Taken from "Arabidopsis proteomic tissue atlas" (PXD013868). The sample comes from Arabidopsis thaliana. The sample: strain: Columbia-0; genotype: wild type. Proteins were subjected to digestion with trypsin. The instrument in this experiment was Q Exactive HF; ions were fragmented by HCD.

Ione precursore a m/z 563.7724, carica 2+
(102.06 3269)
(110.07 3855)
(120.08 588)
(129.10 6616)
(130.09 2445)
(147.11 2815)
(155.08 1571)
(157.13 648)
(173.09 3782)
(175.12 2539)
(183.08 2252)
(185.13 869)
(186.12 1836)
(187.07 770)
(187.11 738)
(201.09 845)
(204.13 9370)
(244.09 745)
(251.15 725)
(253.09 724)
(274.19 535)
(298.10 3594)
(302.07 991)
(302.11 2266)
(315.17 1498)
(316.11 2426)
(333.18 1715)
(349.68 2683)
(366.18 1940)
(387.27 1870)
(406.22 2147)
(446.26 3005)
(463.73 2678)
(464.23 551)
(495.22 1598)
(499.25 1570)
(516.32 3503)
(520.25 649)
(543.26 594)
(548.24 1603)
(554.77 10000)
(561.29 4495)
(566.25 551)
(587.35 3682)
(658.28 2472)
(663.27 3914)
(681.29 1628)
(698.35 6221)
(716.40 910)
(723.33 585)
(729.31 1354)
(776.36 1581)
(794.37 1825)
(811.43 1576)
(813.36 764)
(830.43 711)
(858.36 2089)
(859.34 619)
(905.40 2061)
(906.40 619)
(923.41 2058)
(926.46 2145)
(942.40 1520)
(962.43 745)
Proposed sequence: EADIHDLEGK
Certainty: 50%
Competing matches: EADLHDLEGK (50%)
I/L variants: identical fragment masses.
Neutral mass: 1125.530 Da
Annotated peaks under the best match: 102.06 = a(1) | 110.07 = immonium H | 129.10 = y(1)-18 | 130.09 = y(1)-17 | 147.11 = y(1) | 173.09 = a(2) | 183.08 = b(2)-18 | 186.12 = y(2)-18 | 187.07 = int. AD | 187.11 = y(2)-17 | 201.09 = b(2) | 204.13 = y(2) | 251.15 = int. IH | 253.09 = int. HD | 298.10 = b(3)-18 | 315.17 = y(3)-18 | 316.11 = b(3) | 333.18 = y(3) | 349.68 = y(6)^2 | 366.18 = int. DIH | 406.22 = y(7)^2 | 446.26 = y(4) | 463.73 = y(8)^2 | 495.22 = int. HDLE | 499.25 = y(9)^2 | 548.24 = b(5)-18 | 554.77 = parent-18^2 | 561.29 = y(5) | 566.25 = b(5) | 663.27 = b(6)-18 | 681.29 = b(6) | 698.35 = y(6) | 776.36 = b(7)-18 | 794.37 = b(7) | 811.43 = y(7) | 905.40 = b(8)-18 | 923.41 = b(8) | 926.46 = y(8) | 962.43 = b(9)-18